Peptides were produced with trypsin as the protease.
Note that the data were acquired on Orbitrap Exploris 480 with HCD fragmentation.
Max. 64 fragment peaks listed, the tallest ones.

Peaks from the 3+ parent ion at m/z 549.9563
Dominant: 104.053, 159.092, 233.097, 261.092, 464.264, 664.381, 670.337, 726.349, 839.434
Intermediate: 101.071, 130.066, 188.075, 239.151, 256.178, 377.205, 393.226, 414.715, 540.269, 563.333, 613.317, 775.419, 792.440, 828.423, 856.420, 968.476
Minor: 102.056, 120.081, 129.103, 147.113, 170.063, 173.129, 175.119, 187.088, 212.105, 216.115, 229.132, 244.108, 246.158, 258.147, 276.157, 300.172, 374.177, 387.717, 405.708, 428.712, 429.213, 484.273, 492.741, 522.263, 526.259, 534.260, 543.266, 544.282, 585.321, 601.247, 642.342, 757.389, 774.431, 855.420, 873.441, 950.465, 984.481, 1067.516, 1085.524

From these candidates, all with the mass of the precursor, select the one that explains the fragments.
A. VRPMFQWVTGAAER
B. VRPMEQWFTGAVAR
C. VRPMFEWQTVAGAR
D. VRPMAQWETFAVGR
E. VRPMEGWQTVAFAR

Answer: E

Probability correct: 0.99
Assignments: 175.12 [y1 +R] | 246.16 [y2 +A] | 393.23 [y3 +F] | 464.26 [y4 +A] | 563.33 [y5 +V] | 664.38 [y6 +T] | 792.44 [y7 +Q] | 256.18 [b2 +VR] | 484.27 [b4 +PM] | 613.32 [b5 +E] | 670.34 [b6 +G] | 856.42 [b7 +W] | 428.71 [b7++] | 984.48 [b8 +Q] | 492.74 [b8++] | 1085.52 [b9 +T] | 543.27 [b9++] | 229.13 [y2-NH3] | 774.43 [y7-H2O] | 775.42 [y7-NH3] | 387.72 [y7-H2O++] | 239.15 [b2-NH3] | 1067.52 [b9-H2O] | 534.26 [b9-H2O++] | 585.32 [a5] | 642.34 [a6] | 828.42 [a7] | 544.28 [parent-NH3+++] | 216.12 [internal-GW-CO] | 244.11 [internal-GW] | 601.25 [internal-PMEGW] | 101.07 [imm Q] | 102.06 [imm E] | 104.05 [imm M] | 120.08 [imm F] | 159.09 [imm W] | 429.21 [b7++ iso1]
Likely co-fragmented peptide: MELWYTEK (2+), giving 147.11 [y1] | 261.09 [b2] | 276.16 [y2] | 374.18 [b3] | 377.21 [y3] | 540.27 [y4] | 726.35 [y5] | 839.43 [y6] | 968.48 [y7]